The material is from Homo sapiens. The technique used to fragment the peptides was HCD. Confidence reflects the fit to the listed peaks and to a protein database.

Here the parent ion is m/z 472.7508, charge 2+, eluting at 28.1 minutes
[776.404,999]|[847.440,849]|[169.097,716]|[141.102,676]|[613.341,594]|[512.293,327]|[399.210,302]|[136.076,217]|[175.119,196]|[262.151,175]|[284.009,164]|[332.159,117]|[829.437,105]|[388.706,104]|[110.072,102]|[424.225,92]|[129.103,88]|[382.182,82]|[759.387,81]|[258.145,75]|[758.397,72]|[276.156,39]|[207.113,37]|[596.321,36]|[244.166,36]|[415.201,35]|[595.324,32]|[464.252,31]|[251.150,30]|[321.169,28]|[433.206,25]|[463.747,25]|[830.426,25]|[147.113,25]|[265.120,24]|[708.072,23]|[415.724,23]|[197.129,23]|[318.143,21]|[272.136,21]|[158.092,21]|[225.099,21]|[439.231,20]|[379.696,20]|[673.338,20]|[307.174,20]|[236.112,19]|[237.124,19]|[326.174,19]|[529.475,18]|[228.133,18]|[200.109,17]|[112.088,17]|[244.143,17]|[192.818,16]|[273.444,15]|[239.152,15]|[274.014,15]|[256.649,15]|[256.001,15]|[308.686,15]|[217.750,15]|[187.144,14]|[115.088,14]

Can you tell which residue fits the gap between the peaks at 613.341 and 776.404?
Gap of 163.063 observed, consistent with residue mass 163.063 for tyrosine (Y).

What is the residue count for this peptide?
Its length is 8 residues.

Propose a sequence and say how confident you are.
{"PAYTLHSR": "firm"}

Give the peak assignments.
y1 at 175.12; y2 at 262.15; y3 at 399.21; y4 at 512.29; y4(2+) at 256.65; y5 at 613.34; y5(2+) at 307.17; y6 at 776.40; y6(2+) at 388.71; y7 at 847.44; y7(2+) at 424.23; b2 at 169.10; b3 at 332.16; b4 at 433.21; y1-NH3 at 158.09; y2-H2O at 244.14; y3-NH3 at 382.18; y5-H2O at 595.32; y6-H2O at 758.40; y6-H2O(2+) at 379.70; y7-H2O at 829.44; b4-H2O at 415.20; a2 at 141.10; precursor-H2O(2+) at 463.75; int(HS) at 225.10; int(YT-CO) at 237.12; int(LH) at 251.15; int(YT) at 265.12; int(TLHS) at 439.23; immonium H at 110.07; immonium R-NH3 at 112.09; immonium Y at 136.08

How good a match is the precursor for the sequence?
The calculated m/z comes out at 472.7511, for an error of -0.5 ppm.